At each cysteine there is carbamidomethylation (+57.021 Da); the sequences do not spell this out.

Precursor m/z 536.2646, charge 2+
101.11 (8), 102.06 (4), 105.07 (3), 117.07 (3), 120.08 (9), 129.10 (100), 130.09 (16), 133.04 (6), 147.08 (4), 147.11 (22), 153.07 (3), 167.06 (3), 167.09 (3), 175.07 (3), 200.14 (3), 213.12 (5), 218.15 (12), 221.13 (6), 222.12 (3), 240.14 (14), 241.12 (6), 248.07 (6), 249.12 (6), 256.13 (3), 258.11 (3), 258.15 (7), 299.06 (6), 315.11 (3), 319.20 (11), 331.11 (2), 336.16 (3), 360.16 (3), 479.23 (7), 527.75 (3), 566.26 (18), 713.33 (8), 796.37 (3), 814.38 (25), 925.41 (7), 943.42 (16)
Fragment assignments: 147.11: y1, 218.15: y2, 319.20: y3, 479.23: y4, 566.26: y5, 713.33: y6, 814.38: y7, 943.42: y8, 258.15: b2, 925.41: b8, 129.10: y1-H2O, 130.09: y1-NH3, 200.14: y2-H2O, 796.37: y7-H2O, 240.14: b2-H2O, 241.12: b2-NH3, 101.11: a1, 527.75: parent-NH3^2, 221.13: TF-CO internal, 248.07: SC internal, 249.12: TF internal, 336.16: TFS internal, 102.06: Imm-E, 120.08: Imm-F, 133.04: Imm-C(cam)
Match: KETFSCTAK (secure)
Modified residues: only the fixed ones
Calculated mass: 1070.5066 Da
Precursor error: +7.5 ppm
Share of listed intensity explained: 87%
Neutral mass: 1070.515 Da
Termini: one end was not made by the enzyme
Order not fixed by the main ion series: none

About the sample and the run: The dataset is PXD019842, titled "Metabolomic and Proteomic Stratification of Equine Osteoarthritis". The specimen is from Equus caballus. Experimental condition: material: synovial fluid; extract: native (no depletion). The proteins underwent trypsin digestion. MS used: Q Exactive.